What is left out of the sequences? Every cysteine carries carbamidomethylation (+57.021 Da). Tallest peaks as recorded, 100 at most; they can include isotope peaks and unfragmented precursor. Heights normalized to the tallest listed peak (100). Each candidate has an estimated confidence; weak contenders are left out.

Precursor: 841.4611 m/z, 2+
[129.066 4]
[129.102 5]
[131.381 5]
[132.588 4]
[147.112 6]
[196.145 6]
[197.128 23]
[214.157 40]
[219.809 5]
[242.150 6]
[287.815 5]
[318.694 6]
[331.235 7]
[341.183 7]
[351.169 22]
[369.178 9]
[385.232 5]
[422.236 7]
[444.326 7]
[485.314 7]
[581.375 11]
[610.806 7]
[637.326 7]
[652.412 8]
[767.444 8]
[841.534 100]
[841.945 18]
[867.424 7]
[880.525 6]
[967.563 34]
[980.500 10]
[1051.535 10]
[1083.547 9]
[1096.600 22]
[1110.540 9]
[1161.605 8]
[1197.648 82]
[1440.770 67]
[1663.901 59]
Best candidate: QIGSVTESIDAHLLAK
How sure: near certain, 99%
Modified residues: none
Mass error: +1.8 ppm
Share of listed intensity explained: 50%
Neutral mass: 1680.908 Da
Order taken from the database: Q1-I2, G3-V5, L14-A15
Ions assigned:
147.112,y1 +K
331.235,y3 +LA
444.326,y4 +L
581.375,y5 +H
652.412,y6 +A
767.444,y7 +D
880.525,y8 +I
967.563,y9 +S
1096.600,y10 +E
1197.648,y11 +T
1440.770,y14 +GSV
242.150,b2 +QI
129.102,y1-H2O
369.178,b4-NH3
1083.547,b11-H2O
610.806,b12-H2O++
214.157,a2

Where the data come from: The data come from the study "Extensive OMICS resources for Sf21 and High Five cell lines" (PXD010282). The study covers Spodoptera frugiperda and Trichoplusia ni. Recorded for this sample: strain: High Five; material: cells; extract: tryptic peptides, high pH reversed-phase prefractionated; method: MaxQuant Andromeda peak list, HCD FTMS. The digesting enzyme was trypsin. Fragment m/z values are singly charged equivalents where a charge could be assigned, and as recorded otherwise.